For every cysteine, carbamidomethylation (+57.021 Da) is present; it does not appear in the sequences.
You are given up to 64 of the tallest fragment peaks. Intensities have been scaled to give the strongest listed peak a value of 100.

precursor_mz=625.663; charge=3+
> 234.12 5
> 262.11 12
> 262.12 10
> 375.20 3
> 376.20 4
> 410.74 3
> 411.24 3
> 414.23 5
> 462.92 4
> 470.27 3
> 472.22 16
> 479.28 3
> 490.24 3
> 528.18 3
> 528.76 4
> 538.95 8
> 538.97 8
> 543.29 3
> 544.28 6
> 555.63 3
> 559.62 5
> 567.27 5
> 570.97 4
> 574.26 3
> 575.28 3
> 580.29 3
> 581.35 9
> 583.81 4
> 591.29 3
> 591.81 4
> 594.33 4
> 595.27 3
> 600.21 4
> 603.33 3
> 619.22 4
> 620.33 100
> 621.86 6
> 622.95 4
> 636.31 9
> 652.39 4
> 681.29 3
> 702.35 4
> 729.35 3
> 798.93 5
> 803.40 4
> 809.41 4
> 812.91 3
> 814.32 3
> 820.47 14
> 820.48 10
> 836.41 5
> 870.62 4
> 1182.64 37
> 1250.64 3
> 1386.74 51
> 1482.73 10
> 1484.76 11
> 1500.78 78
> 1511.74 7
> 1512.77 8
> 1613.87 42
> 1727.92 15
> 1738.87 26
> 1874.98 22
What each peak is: 620.33 (y12++), 1500.78 (y14), 1386.74 (y13), 1613.87 (y15), 1182.64 (y11), 1874.98 (precursor), 472.22 (b4-NH3), 1727.92 (y16), 820.48 (y8), 262.12 (b2), 636.31 (b5), 581.35 (y5), 798.93 (y15-NH3++), 234.12 (a2), 652.39 (y6), 375.20 (b3), 479.28 (y9++), 411.24 (y8++ M+1), 410.74 (y8++)
Proposed peptides:
* FNINFGPQHPAAHGVLR | near certain
Matched intensity: 64%; Cleavages seen: 10 of 16; Protein's organism: Caulobacter vibrioides; Observed mass: 1873.967 Da

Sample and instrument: The biological source of the sample is Caulobacter vibrioides NA1000. Recorded for this sample: strain: NA1000; medium: PYE. Proteins were proteolysed with trypsin. The data come from timsTOF Pro.